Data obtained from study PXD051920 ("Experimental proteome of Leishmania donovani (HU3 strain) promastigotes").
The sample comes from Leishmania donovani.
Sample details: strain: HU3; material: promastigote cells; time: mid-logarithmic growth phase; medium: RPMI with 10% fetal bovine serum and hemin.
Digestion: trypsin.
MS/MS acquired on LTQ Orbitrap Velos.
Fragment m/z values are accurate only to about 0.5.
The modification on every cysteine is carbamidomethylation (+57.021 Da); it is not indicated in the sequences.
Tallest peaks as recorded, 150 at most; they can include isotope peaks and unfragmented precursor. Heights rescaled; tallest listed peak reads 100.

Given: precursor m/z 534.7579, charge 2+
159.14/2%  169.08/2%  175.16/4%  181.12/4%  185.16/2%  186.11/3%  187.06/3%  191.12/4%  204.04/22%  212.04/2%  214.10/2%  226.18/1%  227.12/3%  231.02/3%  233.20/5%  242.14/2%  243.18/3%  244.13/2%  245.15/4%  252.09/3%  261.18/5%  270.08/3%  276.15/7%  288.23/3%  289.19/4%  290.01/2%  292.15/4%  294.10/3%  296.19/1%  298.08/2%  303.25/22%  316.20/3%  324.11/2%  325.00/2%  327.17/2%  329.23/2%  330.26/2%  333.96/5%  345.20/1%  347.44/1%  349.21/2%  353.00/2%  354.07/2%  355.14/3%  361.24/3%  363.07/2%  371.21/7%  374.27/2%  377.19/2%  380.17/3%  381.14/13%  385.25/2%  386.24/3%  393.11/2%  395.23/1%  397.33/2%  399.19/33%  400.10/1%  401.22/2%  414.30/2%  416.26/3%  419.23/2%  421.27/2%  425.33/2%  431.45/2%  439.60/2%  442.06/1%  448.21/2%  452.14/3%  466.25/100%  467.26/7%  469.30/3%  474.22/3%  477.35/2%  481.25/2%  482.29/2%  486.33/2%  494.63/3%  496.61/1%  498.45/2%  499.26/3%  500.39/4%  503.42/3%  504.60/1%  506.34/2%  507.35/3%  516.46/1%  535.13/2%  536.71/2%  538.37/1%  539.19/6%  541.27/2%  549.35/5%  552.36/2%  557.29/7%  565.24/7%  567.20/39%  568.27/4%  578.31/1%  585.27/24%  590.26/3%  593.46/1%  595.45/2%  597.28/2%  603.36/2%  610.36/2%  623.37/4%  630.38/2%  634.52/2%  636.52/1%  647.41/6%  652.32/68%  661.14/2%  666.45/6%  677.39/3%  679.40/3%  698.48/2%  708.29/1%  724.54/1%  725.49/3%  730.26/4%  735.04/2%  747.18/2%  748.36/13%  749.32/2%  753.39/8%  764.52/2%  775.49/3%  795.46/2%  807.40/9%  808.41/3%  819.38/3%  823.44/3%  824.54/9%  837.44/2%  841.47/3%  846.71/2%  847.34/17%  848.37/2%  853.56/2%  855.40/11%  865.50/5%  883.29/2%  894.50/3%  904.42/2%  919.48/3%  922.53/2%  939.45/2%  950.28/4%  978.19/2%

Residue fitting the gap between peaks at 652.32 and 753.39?
The gap equals 101.07 and corresponds to threonine (T), which has a residue mass of 101.05.

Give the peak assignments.
186.11 y2-H2O | 187.06 y2-NH3 | 204.04 y2 | 227.12 b2-H2O | 245.15 b2 | 303.25 y3 | 316.20 b3 | 399.19 b4-H2O | 400.10 b4-H2O iso1 | 466.25 y4 | 467.26 y4 iso1 | 585.27 b5-H2O | 652.32 y5 | 748.36 b6-H2O | 749.32 b6-H2O iso1 | 753.39 y6 | 807.40 y7-NH3 | 808.41 y7-NH3 iso1 | 824.54 y7 | 847.34 b7-H2O | 848.37 b7-H2O iso1 | 904.42 b8-H2O | 939.45 y8

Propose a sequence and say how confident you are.
  EDATWYVGK, probability 99%